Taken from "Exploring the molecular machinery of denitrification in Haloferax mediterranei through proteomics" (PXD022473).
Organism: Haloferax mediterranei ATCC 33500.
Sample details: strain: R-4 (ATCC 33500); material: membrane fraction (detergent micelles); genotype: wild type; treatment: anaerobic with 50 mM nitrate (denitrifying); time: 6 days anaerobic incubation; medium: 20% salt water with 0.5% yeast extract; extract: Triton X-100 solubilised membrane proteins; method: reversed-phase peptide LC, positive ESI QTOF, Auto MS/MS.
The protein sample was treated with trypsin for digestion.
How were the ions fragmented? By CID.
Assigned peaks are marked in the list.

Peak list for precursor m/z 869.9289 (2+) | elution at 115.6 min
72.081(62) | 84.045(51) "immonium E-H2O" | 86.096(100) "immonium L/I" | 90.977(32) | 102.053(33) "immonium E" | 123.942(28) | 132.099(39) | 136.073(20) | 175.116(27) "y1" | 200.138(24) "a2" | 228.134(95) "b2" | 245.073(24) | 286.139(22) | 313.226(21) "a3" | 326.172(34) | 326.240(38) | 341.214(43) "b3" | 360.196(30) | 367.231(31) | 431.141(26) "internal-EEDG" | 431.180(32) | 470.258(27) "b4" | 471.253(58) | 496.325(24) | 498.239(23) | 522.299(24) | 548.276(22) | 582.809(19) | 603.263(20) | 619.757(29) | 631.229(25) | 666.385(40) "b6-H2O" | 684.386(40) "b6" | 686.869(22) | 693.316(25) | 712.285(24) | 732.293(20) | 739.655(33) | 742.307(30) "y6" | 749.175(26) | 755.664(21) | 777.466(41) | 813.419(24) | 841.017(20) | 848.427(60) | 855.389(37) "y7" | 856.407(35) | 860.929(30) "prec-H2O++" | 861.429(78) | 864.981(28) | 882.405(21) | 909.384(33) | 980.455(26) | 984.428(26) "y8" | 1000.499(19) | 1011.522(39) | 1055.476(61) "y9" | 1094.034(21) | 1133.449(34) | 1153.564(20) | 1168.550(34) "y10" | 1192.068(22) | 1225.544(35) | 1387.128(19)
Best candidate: [Carbamyl]-AILETLAEIEEDGHR (0.75)
Observed mass: 1737.843 Da